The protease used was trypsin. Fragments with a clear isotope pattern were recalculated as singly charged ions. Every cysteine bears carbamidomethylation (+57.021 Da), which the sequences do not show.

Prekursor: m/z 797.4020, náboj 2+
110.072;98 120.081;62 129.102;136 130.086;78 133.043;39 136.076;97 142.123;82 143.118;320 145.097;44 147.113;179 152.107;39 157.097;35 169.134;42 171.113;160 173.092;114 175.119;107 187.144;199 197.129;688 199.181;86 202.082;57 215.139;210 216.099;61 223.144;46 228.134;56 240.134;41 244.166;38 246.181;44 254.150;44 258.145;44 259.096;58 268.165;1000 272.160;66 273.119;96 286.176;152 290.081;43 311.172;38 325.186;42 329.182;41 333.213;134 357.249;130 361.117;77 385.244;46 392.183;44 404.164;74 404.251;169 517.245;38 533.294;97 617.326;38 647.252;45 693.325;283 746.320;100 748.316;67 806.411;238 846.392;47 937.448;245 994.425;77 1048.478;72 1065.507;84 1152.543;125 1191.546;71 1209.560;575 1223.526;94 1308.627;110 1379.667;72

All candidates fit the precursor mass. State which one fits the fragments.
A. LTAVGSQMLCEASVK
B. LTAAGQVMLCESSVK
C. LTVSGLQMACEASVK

Option A: LTAVGSQMLCEASVK. Matched b and y ions by option: 16 for A, 7 for B and 8 for C.

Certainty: 99%
Assigned peaks:
y1 +K: 147.113
y2 +V: 246.181
y3 +S: 333.213
y4 +A: 404.251
y5 +E: 533.294
y6 +C: 693.325
y7 +L: 806.411
y8 +M: 937.448
y9 +Q: 1065.507
y10 +S: 1152.543
y11 +G: 1209.560
y12 +V: 1308.627
y13 +A: 1379.667
b2 +LT: 215.139
b3 +A: 286.176
b4 +V: 385.244
y1-18: 129.102
y1-17: 130.086
y9-17: 1048.478
y11-18: 1191.546
b2-18: 197.129
b3-18: 268.165
a2: 187.144
a4: 357.249
internal AV-28: 143.118
internal TA-28: 145.097
internal VG: 157.097
internal AV: 171.113
internal TA: 173.092
internal SQ: 216.099
internal AVG: 228.134
internal ASV-18: 240.134
internal TAV-18: 254.150
internal ASV: 258.145
internal TAV: 272.160
internal GSQ: 273.119
internal CE: 290.081
internal TAVG: 329.182
internal CEA: 361.117
Imm-C(cam): 133.043